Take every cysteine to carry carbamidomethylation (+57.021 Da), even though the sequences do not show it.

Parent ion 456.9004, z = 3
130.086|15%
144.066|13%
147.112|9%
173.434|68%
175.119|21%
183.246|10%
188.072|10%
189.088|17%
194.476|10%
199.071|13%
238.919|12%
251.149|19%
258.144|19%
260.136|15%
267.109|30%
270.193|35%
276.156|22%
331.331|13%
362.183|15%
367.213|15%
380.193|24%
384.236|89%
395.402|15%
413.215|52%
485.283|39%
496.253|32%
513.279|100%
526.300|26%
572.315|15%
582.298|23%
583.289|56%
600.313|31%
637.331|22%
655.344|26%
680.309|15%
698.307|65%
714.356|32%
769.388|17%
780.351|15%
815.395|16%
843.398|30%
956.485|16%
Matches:
1. RLNESNELHEK | very strong
PTMs: none
Molecular formula: C56H93N19O21
Monoisotopic mass: 1367.6793 Da
Mass error: +0.0 ppm
Explained intensity: 71%
Cleavages seen: 9 of 10
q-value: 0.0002
Protein: Coiled-coil domain-containing protein 158 (Ccdc158, Q8CDI6)
Residues: 92-102
Taxon: Mus musculus
Residues whose order the peaks leave open: R1-L2
Fragment ions: 130.09 [y1-NH3], 147.11 [y1], 251.15 [LH internal], 258.14 [y2-H2O], 267.11 [HE internal], 270.19 [b2], 276.16 [y2], 362.18 [ELH-H2O internal], 367.21 [b3-NH3], 380.19 [ELH internal], 384.24 [b3], 413.22 [y3], 485.28 [a4], 496.25 [b4-NH3], 513.28 [b4], 526.30 [y4], 572.32 [a5], 582.30 [b5-H2O], 583.29 [b5-NH3], 600.31 [b5], 637.33 [y5-H2O], 655.34 [y5], 714.36 [b6], 769.39 [y6], 843.40 [b7], 956.49 [b8]

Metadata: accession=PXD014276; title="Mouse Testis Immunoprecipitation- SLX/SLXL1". Sample species: Mus musculus. Conditions of this sample: material: testis lysate; treatment: SLX/SLXL1 antibody immunoprecipitation. Digestion was done with trypsin. Fragmentation | HCD.